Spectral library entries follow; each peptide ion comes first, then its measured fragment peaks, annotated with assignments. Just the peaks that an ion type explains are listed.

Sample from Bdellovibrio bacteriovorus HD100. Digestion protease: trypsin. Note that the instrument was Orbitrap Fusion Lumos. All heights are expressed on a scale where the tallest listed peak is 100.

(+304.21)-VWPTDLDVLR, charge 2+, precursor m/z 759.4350
#1 271.176;10 (y2-NH3)
#2 288.202;8 (y2)
#3 305.214;29 (intact tag)
#4 314.134;9 (int(PTD))
#5 376.287;37 (a1)
#6 387.271;83 (y3)
#7 404.282;100 (b1)
#8 485.270;7 (y4-NH3)
#9 502.298;8 (y4)
#10 542.243;20 (int(PTDLD))
#11 562.367;13 (a2)
#12 590.361;60 (b2)
#13 615.381;97 (y5)
#14 641.312;6 (int(PTDLDV))
#15 750.424;8 (precursor-H2O^2)
#16 831.456;5 (y7)
#17 903.487;27 (b5)
#18 911.480;7 (y8-NH3)
#19 928.508;65 (y8)
#20 1097.563;8 (y9-NH3)
#21 1114.586;73 (y9)
#22 1131.594;30 (b7)
#23 1230.671;6 (b8)
Probability correct: 99%

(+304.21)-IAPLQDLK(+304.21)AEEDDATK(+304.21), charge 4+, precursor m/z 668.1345
#1 201.086;3 (int(AE))
#2 244.092;6 (int(QD))
#3 276.687;2 (y2^2)
#4 305.214;18 (intact tag)
#5 339.202;7 (int(PLQ))
#6 357.176;2 (int(LQD))
#7 390.303;5 (a1)
#8 418.298;23 (b1)
#9 451.319;40 (y1)
#10 454.229;12 (int(PLQD))
#11 489.335;100 (b2)
#12 504.346;4 (int(K(+304.21)A))
#13 546.392;5 (int(LK(+304.21)))
#14 552.367;39 (y2)
#15 586.388;4 (b3)
#16 605.391;4 (y3-H2O)
#17 617.431;3 (int(LK(+304.21)A))
#18 623.404;13 (y3)
#19 633.388;6 (int(K(+304.21)AE))
#20 661.420;12 (int(DLK(+304.21)))
#21 671.476;6 (a4)
#22 699.471;36 (b4)
#23 738.430;8 (y4)
#24 744.474;20 (b8^2)
#25 779.992;7 (b9^2)
#26 807.944;6 (y9^2)
#27 827.530;3 (b5)
#28 835.447;2 (y5-H2O)
#29 844.512;6 (b10^2)
#30 853.455;8 (y5)
#31 921.998;4 (y11^2)
#32 942.557;17 (b6)
#33 964.488;4 (y6-H2O)
#34 982.499;6 (y6)
#35 1055.644;2 (b7)
#36 1111.548;3 (y7)
#37 1182.576;4 (y8)
Probability correct: 99%

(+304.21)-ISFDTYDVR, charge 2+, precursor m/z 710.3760
#1 257.160;6 (y2-NH3)
#2 274.187;100 (y2)
#3 305.214;8 (intact tag)
#4 372.187;2 (y3-NH3)
#5 380.144;3 (int(DTY))
#6 389.214;2 (y3)
#7 390.303;7 (a1)
#8 418.298;14 (b1)
#9 505.329;6 (b2)
#10 624.403;2 (a3)
#11 652.397;3 (b3)
#12 653.324;32 (y5)
#13 767.424;18 (b4)
#14 850.461;2 (b5-H2O)
#15 868.471;6 (b5)
#16 915.419;2 (y7)
#17 985.426;2 (y8-NH3)
#18 1002.448;8 (y8)
#19 1031.533;2 (b6)
#20 1146.560;24 (b7)
Probability correct: 99%

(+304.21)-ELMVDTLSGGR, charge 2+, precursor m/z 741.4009
#1 289.161;5 (y3)
#2 305.214;20 (intact tag)
#3 359.167;10 (y4-NH3)
#4 376.193;8 (y4)
#5 434.256;27 (b1)
#6 547.339;16 (b2)
#7 590.324;100 (y6)
#8 678.379;22 (b3)
#9 705.352;12 (y7)
#10 732.401;23 (precursor-H2O^2)
#11 777.446;10 (b4)
#12 892.476;37 (b5)
#13 935.457;16 (y9)
#14 993.526;11 (b6)
#15 1031.525;22 (y10-NH3)
#16 1048.542;37 (y10)
Probability correct: 99%